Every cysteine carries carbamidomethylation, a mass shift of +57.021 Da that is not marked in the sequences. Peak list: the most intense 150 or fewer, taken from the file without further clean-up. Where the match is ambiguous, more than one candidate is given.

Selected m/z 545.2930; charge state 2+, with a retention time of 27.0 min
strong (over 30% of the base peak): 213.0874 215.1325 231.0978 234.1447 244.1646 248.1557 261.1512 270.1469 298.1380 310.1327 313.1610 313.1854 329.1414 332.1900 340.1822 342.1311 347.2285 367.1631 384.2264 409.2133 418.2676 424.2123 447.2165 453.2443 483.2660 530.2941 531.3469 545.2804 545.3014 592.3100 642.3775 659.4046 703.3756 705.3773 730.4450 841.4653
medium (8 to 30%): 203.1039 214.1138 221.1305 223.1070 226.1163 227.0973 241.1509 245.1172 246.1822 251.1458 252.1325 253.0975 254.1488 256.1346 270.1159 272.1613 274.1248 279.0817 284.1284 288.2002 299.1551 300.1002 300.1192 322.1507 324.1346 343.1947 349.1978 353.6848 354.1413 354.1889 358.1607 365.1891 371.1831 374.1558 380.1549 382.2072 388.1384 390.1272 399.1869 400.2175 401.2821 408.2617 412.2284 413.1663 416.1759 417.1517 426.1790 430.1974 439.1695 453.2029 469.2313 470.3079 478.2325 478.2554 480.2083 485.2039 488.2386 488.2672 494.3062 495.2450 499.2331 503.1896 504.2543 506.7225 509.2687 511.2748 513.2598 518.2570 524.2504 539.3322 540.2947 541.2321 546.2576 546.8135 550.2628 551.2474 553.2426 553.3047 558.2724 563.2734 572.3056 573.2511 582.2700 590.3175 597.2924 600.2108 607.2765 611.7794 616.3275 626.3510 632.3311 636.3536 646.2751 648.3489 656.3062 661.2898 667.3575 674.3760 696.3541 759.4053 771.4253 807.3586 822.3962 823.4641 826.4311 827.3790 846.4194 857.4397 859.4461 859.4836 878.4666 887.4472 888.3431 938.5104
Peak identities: 234.1447 (y2 +SK) | 347.2285 (y3 +L) | 418.2676 (y4 +A) | 531.3469 (y5 +L) | 659.4046 (y6 +Q) | 730.4450 (y7 +A) | 859.4836 (y8 +E) | 231.0978 (b2 +ET) | 642.3775 (y6-NH3) | 841.4653 (y8-H2O) | 213.0874 (b2-H2O) | 342.1311 (b3-H2O) | 413.1663 (b4-H2O) | 541.2321 (b5-H2O) | 203.1039 (a2) | 254.1488 (internal ALS-H2O) | 272.1613 (internal ALS) | 313.1854 (internal AQL) | 384.2264 (internal AQLA)
Candidate sequences:
* ETEAQLALSK - 99%
Intensity explained: 22%
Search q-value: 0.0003
Order not fixed by the main ion series: E1-T2, S9-K10

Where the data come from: The sample under study is from Arabidopsis thaliana. Conditions of this sample: extract: IgG bead affinity purification, in-gel tryptic digest. Peptides were generated by digestion with trypsin. Analysis was carried out on maXis.